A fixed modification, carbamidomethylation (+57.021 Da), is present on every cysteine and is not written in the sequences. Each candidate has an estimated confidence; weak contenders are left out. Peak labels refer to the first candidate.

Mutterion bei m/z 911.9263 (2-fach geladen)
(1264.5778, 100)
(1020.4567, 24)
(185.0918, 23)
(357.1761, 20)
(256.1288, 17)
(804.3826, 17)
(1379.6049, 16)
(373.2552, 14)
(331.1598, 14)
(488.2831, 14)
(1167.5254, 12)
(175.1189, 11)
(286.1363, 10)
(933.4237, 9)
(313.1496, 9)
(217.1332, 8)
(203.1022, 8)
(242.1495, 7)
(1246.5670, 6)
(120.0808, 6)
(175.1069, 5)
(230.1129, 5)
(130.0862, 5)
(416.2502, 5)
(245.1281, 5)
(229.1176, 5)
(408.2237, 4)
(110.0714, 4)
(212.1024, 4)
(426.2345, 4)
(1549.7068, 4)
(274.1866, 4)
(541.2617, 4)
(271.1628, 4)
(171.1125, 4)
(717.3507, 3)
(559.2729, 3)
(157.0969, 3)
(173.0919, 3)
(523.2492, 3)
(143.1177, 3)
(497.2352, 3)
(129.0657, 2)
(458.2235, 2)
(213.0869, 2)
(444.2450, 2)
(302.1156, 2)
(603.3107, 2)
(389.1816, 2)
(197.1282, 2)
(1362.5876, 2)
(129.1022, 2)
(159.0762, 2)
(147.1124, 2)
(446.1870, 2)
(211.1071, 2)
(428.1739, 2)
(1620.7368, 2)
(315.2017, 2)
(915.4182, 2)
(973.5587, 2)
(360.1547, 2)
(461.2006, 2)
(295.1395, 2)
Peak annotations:
* 175.1189 = y1+
* 274.1866 = y2+
* 373.2552 = y3+
* 488.2831 = y4+
* 603.3107 = y5+
* 717.3507 = y6+
* 804.3826 = y7+
* 933.4237 = y8+
* 1020.4567 = y9+
* 1167.5254 = y10+
* 1264.5778 = y11+
* 1379.6049 = y12+
* 1549.7068 = y14+
* 1620.7368 = y15+
* 203.1022 = b2+
* 331.1598 = b4+
* 444.2450 = b5+
* 559.2729 = b6+
* 915.4182 = y8-H2O+
* 1246.5670 = y11-H2O+
* 1362.5876 = y12-NH3+
* 185.0918 = b2-H2O+
* 256.1288 = b3-H2O+
* 313.1496 = b4-H2O+
* 426.2345 = b5-H2O+
* 541.2617 = b6-H2O+
* 175.1069 = a2+
* 416.2502 = a5+
* 129.0657 = internal AG
* 143.1177 = internal GL-CO
* 171.1125 = internal GL
* 173.0919 = internal TA
* 212.1024 = internal TAG-H2O
* 213.0869 = internal DP
* 217.1332 = internal PF-CO
* 229.1176 = internal LD
* 230.1129 = internal TAG
* 242.1495 = internal AGL
* 245.1281 = internal PF
* 357.1761 = internal AGLD
* 360.1547 = internal DPF
* 461.2006 = internal PFSE
* 120.0808 = Imm-F
Plausible peptides:
1) TTAGLDPFSESNDDVVR (prob. 99%)
Theoretical neutral mass: 1821.8381 Da
Precursor mass error: -0.0 ppm
Intensity explained: 87%
Backbone bonds with an ion: 15 of 16
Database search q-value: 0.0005
Neutral mass: 1821.838 Da

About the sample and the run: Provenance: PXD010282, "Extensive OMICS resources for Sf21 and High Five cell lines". Species in the dataset: Spodoptera frugiperda and Trichoplusia ni. The sample: strain: Sf21; material: cells; extract: tryptic peptides, high pH reversed-phase prefractionated; method: MaxQuant Andromeda peak list, HCD FTMS. Protease: trypsin. The peak lists were processed by MaxQuant, which moves fragments of known charge to their 1+ m/z.